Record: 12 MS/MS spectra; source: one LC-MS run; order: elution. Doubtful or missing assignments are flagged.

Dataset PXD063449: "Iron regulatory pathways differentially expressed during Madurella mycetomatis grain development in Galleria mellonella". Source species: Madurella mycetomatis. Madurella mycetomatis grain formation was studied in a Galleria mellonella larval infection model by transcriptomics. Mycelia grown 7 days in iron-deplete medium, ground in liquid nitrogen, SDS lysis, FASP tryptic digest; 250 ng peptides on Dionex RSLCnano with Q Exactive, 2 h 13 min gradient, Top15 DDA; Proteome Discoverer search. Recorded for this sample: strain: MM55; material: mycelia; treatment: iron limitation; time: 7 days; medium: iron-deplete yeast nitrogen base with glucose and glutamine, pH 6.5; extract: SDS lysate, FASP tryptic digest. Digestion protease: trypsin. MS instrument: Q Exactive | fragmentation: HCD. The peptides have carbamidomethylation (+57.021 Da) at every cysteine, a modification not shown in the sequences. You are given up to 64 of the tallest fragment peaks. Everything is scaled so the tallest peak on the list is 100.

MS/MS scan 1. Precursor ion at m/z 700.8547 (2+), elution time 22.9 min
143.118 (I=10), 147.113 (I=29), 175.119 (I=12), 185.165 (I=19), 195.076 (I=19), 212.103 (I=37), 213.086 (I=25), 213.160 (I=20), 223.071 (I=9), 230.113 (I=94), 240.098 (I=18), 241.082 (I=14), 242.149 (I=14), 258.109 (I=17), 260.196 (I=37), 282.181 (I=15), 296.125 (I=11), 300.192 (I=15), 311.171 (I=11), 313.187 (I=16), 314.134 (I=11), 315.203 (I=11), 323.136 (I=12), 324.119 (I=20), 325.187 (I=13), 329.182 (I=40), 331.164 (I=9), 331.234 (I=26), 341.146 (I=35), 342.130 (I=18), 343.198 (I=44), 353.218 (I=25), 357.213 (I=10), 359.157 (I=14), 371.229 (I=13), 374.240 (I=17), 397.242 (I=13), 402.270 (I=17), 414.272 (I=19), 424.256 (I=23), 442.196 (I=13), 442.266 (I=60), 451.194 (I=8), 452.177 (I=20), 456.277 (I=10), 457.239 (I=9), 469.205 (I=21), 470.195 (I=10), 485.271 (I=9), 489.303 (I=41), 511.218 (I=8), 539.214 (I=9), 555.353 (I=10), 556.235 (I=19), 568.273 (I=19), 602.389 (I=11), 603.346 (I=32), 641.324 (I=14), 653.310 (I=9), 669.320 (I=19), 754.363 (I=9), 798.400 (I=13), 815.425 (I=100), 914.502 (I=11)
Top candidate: QETQVPDTQNLK (99%)
Modifications: none; Formula: C58H97N17O23; Monoisotopic mass: 1399.6943 Da; Source protein: Importin subunit beta-4 (MMYC01_200851, A0A175WGT3); Peptide ends: one end was not made by the enzyme; Residues whose order the peaks leave open: Q1-E2, P6-D7, T8-Q9
Annotation: 815.425 (y7+); 230.113 (a2+); 329.182 (internal-TQV); 260.196 (y2+); 341.146 (b3-H2O+); 603.346 (y5+); 147.113 (y1+); 213.086 (internal-PD); 469.205 (b4-H2O+); 669.320 (internal-PDTQNL); 568.273 (b5-H2O+); 556.235 (internal-PDTQN); 342.130 (b3-NH3+); 240.098 (b2-H2O+); 258.109 (b2+); 374.240 (y3+); 359.157 (b3+); 241.082 (b2-NH3+); 442.196 (internal-PDTQ); 325.187 (internal-QVP); 798.400 (y7-NH3+); 914.502 (y8+); 314.134 (internal-PDT); 296.125 (internal-PDT-H2O); 311.171 (internal-TQV-H2O); 357.213 (y3-NH3+); 331.164 (a3+); 457.239 (internal-TQNL); 485.271 (y4-NH3+)

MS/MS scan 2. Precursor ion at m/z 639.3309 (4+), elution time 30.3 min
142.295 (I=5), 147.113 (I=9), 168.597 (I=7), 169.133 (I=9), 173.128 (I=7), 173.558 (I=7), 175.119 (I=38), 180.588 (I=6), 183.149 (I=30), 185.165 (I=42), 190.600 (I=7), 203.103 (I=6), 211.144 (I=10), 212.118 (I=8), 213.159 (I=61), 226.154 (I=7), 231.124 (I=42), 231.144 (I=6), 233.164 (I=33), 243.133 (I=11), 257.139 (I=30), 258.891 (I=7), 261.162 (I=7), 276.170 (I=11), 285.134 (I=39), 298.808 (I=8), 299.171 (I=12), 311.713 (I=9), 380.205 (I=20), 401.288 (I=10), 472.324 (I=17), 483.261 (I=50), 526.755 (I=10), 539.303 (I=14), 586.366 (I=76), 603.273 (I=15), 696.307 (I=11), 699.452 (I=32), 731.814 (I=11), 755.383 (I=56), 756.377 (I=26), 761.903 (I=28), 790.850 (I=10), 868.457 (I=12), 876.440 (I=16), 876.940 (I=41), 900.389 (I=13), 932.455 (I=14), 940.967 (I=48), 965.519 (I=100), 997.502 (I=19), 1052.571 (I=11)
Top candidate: FKHFIEGGDTGNREEHINALIR via the M+1 peak (90%)
Modifications: none; Formula: C112H173N35O34; Monoisotopic mass: 2552.2884 Da; Source protein: 60S ribosomal protein L7 (MMYC01_208150, A0A175VSZ5); Residues whose order the peaks leave open: F1-K2, H3-F4, G7-D9, T10-H16
Annotation: 586.366 (y5+); 940.967 (y17++); 876.940 (y16++ isotope); 175.119 (y1+); 699.452 (y6+); 761.903 (y13++); 997.502 (y18++); 472.324 (y4+); 876.440 (y16++); 932.455 (y17-NH3++); 299.171 (internal-INA); 276.170 (b2+); 401.288 (y3+)

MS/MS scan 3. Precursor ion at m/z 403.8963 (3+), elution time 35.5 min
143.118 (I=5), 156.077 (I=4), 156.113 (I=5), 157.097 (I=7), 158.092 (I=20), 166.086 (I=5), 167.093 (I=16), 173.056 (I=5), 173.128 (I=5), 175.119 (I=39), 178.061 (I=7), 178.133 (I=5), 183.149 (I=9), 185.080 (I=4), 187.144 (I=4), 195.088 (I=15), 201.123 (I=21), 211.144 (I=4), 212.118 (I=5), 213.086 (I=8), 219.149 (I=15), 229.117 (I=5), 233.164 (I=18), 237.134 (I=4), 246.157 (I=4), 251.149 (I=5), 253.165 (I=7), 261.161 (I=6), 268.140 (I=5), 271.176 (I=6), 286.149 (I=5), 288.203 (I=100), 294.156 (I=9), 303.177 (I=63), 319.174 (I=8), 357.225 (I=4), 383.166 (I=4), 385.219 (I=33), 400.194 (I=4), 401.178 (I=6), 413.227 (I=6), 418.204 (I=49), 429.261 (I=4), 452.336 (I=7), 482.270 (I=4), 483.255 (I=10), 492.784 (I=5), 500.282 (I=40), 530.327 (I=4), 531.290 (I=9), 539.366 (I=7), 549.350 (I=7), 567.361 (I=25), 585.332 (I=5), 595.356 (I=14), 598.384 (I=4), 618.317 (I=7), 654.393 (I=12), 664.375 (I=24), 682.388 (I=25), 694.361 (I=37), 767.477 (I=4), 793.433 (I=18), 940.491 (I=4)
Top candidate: GVIFVGHPDLR (99%)
Modifications: none; Formula: C56H88N16O14; Monoisotopic mass: 1208.6666 Da; Source protein: NADH dehydrogenase [ubiquinone] iron-sulfur protein 3, mitochondrial (MMYC01_200079, A0A150AST8); Peptide ends: one end was not made by the enzyme; Residues whose order the peaks leave open: G1-V2, P8-D9
Annotation: 288.203 (y2+); 500.282 (y4+); 175.119 (y1+); 694.361 (y6+); 385.219 (y3-H2O+); 158.092 (y1-NH3+); 793.433 (y7+); 483.255 (y4-NH3+); 294.156 (internal-VGH); 319.174 (y5++); 157.097 (b2+); 271.176 (y2-NH3+); 940.491 (y8+); 482.270 (y4-H2O+)

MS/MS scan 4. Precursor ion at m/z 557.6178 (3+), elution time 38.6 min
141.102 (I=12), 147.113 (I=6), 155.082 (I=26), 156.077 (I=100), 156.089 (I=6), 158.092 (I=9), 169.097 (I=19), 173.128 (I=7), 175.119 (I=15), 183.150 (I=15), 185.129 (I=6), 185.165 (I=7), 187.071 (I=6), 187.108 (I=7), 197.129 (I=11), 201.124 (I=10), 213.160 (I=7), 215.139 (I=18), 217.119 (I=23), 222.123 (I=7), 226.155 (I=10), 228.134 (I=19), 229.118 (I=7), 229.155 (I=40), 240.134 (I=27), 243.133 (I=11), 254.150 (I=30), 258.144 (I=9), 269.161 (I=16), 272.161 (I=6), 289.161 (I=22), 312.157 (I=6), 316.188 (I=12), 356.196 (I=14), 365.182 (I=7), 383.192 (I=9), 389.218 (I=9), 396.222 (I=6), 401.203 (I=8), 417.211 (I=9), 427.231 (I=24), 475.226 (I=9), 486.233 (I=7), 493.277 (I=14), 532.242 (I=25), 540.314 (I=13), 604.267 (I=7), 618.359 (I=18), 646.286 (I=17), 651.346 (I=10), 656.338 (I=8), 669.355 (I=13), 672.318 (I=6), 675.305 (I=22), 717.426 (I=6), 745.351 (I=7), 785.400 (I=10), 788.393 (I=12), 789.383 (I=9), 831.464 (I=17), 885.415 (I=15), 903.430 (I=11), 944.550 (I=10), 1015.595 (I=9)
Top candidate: DLKGEEIPLAEADGGR via the M+1 peak (99%)
Modifications: none; Formula: C70H116N20O27; Monoisotopic mass: 1668.8319 Da; Source protein: Pirin-like protein (MMYC01_201976, A0A175WF35); Residues whose order the peaks leave open: D1-L2, K3-E6, A12-D13
Annotation: 675.305 (y7+); 289.161 (y3+); 175.119 (y1+); 788.393 (y8+); 785.400 (b7+); 201.124 (a2+); 475.226 (y5+); 158.092 (y1-NH3+); 229.118 (b2+); 604.267 (y6+); 672.318 (b6+); 396.222 (b4-H2O+)

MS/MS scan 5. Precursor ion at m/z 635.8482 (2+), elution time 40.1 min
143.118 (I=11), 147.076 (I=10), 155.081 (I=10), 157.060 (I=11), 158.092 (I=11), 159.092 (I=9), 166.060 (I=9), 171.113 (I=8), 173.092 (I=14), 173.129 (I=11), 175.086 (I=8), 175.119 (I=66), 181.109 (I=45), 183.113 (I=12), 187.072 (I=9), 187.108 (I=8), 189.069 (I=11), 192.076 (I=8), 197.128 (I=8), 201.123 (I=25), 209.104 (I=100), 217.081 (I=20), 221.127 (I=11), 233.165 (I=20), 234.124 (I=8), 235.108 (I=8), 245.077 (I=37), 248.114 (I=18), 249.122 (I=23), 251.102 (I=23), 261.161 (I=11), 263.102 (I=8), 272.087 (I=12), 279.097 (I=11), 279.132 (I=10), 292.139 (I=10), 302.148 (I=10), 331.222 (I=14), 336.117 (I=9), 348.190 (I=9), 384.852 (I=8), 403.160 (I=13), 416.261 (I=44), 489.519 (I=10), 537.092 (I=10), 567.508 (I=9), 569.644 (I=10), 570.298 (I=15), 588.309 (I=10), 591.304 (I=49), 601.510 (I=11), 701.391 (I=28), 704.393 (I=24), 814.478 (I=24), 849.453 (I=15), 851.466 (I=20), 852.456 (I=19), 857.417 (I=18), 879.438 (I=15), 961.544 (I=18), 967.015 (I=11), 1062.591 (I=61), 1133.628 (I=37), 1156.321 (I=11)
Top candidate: HATFLIGDLQR (99%)
Modifications: none; Formula: C57H91N17O16; Monoisotopic mass: 1269.6830 Da; Peptide ends: one end was not made by the enzyme; Residues whose order the peaks leave open: G7-D8, L9-Q10
Annotation: 209.104 (b2+); 175.119 (y1+); 1062.591 (y9+); 181.109 (a2+); 416.261 (y3+); 1133.628 (y10+); 701.391 (y6+); 814.478 (y7+); 249.122 (internal-TF); 233.165 (internal-FL-CO); 961.544 (y8+); 570.298 (b5+); 173.092 (internal-AT); 158.092 (y1-NH3+); 143.118 (internal-IG-CO); 261.161 (internal-FL); 221.127 (internal-TF-CO); 588.309 (y5+); 155.081 (internal-AT-H2O); 292.139 (b3-H2O+); 171.113 (internal-IG)

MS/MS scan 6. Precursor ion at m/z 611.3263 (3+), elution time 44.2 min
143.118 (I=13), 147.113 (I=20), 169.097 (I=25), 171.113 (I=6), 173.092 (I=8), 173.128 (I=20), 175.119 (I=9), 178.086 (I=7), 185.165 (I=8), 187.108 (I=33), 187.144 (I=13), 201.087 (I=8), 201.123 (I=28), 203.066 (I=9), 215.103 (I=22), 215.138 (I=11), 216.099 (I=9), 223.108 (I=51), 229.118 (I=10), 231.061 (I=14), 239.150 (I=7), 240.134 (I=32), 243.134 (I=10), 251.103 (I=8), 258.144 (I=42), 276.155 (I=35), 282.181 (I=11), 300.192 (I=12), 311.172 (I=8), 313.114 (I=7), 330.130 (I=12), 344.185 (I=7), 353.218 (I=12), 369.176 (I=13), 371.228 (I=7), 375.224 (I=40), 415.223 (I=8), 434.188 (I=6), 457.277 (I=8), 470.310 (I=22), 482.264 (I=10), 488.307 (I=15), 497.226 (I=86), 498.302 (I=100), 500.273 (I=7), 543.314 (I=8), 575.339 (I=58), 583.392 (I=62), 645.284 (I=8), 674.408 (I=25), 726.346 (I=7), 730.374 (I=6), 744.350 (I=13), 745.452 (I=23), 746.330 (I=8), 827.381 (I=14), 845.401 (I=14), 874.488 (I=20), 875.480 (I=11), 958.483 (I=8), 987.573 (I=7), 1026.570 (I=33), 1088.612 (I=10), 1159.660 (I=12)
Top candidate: VDDSQKATLEAVSIVEK (99%)
Modifications: none; Formula: C78H134N20O30; Monoisotopic mass: 1830.9575 Da; Source protein: Elongation factor 1-gamma 1 (MMYC01_204766, A0A175W7C5); Peptide ends: one end was not made by the enzyme; Residues whose order the peaks leave open: V1-D2, S4-K6
Annotation: 575.339 (y5+); 258.144 (y2-H2O+); 375.224 (y3+); 276.155 (y2+); 187.108 (a2+); 674.408 (y6+); 745.452 (y7+); 215.103 (b2+); 147.113 (y1+); 874.488 (y8+); 488.307 (y4+); 827.381 (b8-H2O+); 845.401 (b8+); 744.350 (b7+); 1159.660 (y11+); 300.192 (internal-VSI); 330.130 (b3+); 282.181 (internal-VSI-H2O); 1088.612 (y10+); 958.483 (b9+); 987.573 (y9+); 726.346 (b7-H2O+); 371.228 (internal-AVSI)

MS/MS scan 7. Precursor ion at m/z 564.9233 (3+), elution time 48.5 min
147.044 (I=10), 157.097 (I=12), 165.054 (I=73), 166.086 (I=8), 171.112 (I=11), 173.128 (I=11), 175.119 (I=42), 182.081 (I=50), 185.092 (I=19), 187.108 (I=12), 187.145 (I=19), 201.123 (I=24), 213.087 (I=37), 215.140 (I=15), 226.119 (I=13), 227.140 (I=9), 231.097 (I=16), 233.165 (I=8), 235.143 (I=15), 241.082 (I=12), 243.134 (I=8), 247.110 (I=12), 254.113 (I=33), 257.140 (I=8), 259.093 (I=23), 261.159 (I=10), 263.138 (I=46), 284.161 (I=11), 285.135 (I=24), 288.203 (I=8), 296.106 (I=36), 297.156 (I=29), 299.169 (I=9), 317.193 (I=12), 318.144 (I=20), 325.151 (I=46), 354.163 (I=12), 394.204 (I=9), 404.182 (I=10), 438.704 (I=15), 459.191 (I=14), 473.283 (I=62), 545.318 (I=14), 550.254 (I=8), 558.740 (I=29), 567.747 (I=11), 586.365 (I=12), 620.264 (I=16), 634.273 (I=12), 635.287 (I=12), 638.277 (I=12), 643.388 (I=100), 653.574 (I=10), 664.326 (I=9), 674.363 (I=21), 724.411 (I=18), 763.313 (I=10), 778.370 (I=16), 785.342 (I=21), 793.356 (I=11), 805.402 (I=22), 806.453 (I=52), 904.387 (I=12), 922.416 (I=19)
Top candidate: EELEHFHPDYTIY (99%)
Modifications: none; Formula: C79H105N17O25; Monoisotopic mass: 1691.7468 Da; Source protein: Phosphoenolpyruvate carboxykinase (ATP) (MMYC01_209539, A0A175VS81); Peptide ends: one end was not made by the enzyme; Residues whose order the peaks leave open: L3-H5, H7-D9, Y10-I12
Annotation: 182.081 (y1+); 558.740 (b9-H2O++); 259.093 (b2+); 785.342 (b6+); 620.264 (b5-H2O+); 231.097 (a2+); 904.387 (b7-H2O+); 638.277 (b5+); 241.082 (b2-H2O+); 354.163 (b3-H2O+); 567.747 (b9++)

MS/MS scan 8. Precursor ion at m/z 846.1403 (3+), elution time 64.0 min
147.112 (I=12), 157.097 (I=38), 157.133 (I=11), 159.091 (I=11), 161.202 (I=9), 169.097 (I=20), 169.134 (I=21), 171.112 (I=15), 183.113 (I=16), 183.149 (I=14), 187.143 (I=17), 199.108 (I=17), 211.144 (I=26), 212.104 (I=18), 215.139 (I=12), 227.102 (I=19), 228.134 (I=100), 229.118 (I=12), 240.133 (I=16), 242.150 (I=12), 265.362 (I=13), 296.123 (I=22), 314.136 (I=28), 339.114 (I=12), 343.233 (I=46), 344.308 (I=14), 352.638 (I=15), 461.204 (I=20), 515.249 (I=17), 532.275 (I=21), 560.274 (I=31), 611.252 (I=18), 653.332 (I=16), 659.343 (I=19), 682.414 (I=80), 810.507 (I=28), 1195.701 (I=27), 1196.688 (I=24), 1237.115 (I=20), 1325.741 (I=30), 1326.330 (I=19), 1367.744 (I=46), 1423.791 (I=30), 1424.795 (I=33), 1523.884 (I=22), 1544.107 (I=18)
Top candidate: VGAINPESFVVVEGTVQKPLEPVK (90%)
Modifications: none; Formula: C116H190N28O35; Monoisotopic mass: 2535.3948 Da; Source protein: Probable aspartate--tRNA ligase, cytoplasmic (MMYC01_206512, A0A175VYV2); Peptide ends: one end was not made by the enzyme; Residues whose order the peaks leave open: V1-G2, I4-E13, G14-Q17, P19-E21, P22-V23
Annotation: 228.134 (b3+); 682.414 (y6+); 343.233 (y3+); 157.097 (b2+); 560.274 (internal-PESFV); 314.136 (internal-PES); 810.507 (y7+); 1195.701 (y11+); 296.123 (internal-PES-H2O); 461.204 (internal-PESF); 659.343 (internal-PESFVV); 242.150 (internal-GAI); 147.112 (y1+)

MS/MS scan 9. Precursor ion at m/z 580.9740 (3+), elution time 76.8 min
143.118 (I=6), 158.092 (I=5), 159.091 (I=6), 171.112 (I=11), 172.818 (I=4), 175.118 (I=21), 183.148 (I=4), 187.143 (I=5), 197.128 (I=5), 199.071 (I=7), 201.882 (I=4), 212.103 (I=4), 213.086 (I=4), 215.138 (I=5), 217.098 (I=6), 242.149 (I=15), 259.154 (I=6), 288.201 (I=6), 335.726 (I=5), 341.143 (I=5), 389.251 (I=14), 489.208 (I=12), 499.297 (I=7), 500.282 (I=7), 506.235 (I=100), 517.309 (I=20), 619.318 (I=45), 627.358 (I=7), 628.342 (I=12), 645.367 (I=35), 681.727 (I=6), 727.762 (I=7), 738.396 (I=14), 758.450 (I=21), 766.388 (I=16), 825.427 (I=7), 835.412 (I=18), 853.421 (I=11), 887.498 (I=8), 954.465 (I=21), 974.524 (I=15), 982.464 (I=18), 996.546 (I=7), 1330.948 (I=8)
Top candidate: RFSDIFSELQQTLR via the M+1 peak (99%)
Modifications: none; Formula: C77H122N22O24; Monoisotopic mass: 1738.9002 Da; Source protein: Phospho-2-dehydro-3-deoxyheptonate aldolase (MMYC01_200240, A0A175WHE6); Residues whose order the peaks leave open: R1-D4
Annotation: 506.235 (b4+); 619.318 (b5+); 645.367 (y5+); 954.465 (a8+); 175.118 (y1+); 758.450 (y6+); 517.309 (y4+); 835.412 (b7-H2O+); 982.464 (b8+); 766.388 (b6+); 242.149 (internal-LQ); 974.524 (y8+); 738.396 (a6+); 389.251 (y3+); 628.342 (y5-NH3+); 489.208 (b4-NH3+); 853.421 (b7+); 887.498 (y7+); 825.427 (a7+); 627.358 (y5-H2O+); 499.297 (y4-H2O+); 500.282 (y4-NH3+); 288.201 (y2+); 187.143 (internal-TL-CO); 215.138 (internal-TL); 158.092 (y1-NH3+); 197.128 (internal-TL-H2O)

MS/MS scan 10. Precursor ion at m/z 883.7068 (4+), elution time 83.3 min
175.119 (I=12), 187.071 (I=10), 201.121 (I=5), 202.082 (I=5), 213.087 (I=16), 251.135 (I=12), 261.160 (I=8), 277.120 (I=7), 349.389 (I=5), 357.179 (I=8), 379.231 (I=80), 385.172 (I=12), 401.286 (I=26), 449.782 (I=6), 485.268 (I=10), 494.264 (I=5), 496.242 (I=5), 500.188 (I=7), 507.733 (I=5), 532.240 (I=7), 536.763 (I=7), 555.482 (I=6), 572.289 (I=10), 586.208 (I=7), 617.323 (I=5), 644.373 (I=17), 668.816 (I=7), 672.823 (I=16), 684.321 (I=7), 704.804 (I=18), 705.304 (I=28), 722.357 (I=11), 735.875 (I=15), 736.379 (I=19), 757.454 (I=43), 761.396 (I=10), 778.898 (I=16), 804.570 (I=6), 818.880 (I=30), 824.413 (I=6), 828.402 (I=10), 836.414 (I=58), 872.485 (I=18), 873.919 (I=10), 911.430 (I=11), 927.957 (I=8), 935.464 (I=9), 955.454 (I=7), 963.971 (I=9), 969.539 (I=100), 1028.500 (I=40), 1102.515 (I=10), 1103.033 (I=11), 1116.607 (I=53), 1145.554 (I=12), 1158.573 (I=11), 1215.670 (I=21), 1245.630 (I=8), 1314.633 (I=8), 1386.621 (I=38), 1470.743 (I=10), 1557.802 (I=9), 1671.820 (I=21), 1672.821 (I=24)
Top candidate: SNPQEQARPHQAVLDPTGEFLVFPDLGADLLR via the M+1 peak (99%)
Modifications: none; Formula: C157H244N44O49; Monoisotopic mass: 3529.7954 Da; Source protein: 6-phosphogluconolactonase (MMYC01_210551, A0A175VRT9); Residues whose order the peaks leave open: S1-N2, P3-R8, P9-H10, Q11-A12, P16-T17, F20-L21, G27-D29
Annotation: 969.539 (y9+); 379.231 (y7++); 836.414 (b15++); 1116.607 (y10+); 757.454 (y7+); 1028.500 (b19++); 401.286 (y3+); 1672.821 (b15+ isotope); 1215.670 (y11+); 1671.820 (b15+); 872.485 (y8+); 644.373 (y6+); 672.823 (b12++); 213.087 (internal-DP); 778.898 (b14++); 175.119 (y1+); 1145.554 (b10+); 385.172 (internal-PTGE); 722.357 (b13++); 1158.573 (b21++); 911.430 (b8+); 187.071 (internal-GE); 485.268 (y9++); 935.464 (b17++); 963.971 (b18++); 261.160 (internal-FL); 357.179 (internal-DLGA); 277.120 (internal-EF); 955.454 (b18-NH3++); 532.240 (internal-PTGEF); 202.082 (b2+)

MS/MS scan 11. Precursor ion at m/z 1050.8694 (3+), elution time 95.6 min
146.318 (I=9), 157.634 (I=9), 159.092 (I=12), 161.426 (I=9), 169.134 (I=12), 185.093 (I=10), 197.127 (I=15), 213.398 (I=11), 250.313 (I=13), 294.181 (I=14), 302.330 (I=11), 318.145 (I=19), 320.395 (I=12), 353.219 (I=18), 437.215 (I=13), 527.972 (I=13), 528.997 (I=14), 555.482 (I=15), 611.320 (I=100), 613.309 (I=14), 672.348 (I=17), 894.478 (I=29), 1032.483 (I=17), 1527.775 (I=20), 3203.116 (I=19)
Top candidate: AVGPETVCAFVAEPVVGAALGCVPSVPGYFK via the M+2 peak (60%)
Annotation: 611.320 (y5+); 894.478 (y8+); 1527.775 (b15+); 318.145 (internal-PGY); 353.219 (internal-PVVG); 1032.483 (b10+); 197.127 (internal-PV); 294.181 (y2+); 169.134 (internal-PV-CO); 185.093 (internal-PS)

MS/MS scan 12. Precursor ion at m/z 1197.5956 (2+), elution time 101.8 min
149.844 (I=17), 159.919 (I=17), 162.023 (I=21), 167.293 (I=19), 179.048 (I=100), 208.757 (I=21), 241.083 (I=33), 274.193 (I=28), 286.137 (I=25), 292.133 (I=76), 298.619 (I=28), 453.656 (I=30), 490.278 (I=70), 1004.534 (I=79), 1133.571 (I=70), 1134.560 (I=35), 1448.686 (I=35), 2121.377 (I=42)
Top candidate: TPVLGGPDGPLEEEGLDVDLVIC (60%)
Annotation: 179.048 (y1+); 1004.534 (b11+); 292.133 (y2+); 1133.571 (b12+); 1448.686 (b15+); 286.137 (internal-GLD)